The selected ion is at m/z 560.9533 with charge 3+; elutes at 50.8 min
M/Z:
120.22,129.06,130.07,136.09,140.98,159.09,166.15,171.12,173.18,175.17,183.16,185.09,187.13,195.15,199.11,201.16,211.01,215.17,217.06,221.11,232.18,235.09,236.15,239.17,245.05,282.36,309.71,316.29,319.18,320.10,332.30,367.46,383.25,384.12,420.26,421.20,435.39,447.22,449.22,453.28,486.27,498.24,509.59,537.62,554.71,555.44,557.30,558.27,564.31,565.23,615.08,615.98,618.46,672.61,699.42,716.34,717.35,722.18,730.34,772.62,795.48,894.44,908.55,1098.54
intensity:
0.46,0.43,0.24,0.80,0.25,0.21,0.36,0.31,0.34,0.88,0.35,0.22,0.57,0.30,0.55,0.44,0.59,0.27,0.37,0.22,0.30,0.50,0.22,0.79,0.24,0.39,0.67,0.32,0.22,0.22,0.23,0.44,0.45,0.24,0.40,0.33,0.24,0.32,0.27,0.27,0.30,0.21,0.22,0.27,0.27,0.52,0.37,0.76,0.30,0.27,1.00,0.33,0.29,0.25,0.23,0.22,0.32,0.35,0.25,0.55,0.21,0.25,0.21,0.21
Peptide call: HTVDLPGIDDTWRR - 99%
Modified residues: none; Chemical formula: C73H113N23O23; Calculated monoisotopic mass: 1679.8380 Da; Protein: Amidohydrolase 2 (MSMEI_0612, I7FDU9); Protein's organism: Mycolicibacterium smegmatis; Observed mass: 1679.838 Da; Order not shown by the fragments: G7-D10, T11-W12
Fragment assignments:
m/z 120.22: b_2^2
m/z 159.09: immonium W
m/z 166.15: y_2^2
m/z 175.17: y_1
m/z 211.01: a_2
m/z 221.11: b_2-H2O
m/z 239.17: b_2
m/z 332.30: b_6^2
m/z 453.28: b_4
m/z 558.27: y_9^2
m/z 615.08: y_10^2
m/z 618.46: y_4
m/z 672.61: y_11^2
m/z 716.34: y_5-NH3
m/z 722.18: y_12^2
m/z 772.62: y_13^2
m/z 1098.54: y_9-NH3

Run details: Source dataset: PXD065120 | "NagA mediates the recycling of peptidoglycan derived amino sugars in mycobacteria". The sample material stems from Mycolicibacterium smegmatis. Sample details: material: whole cells; medium: Middlebrook 7H9; time: mid-exponential phase (OD600 0.8); genotype: wild type. Digestion enzyme: trypsin. Mass spectrometer used: Orbitrap Fusion. The fragment scans are low resolution (about ±0.5 m/z).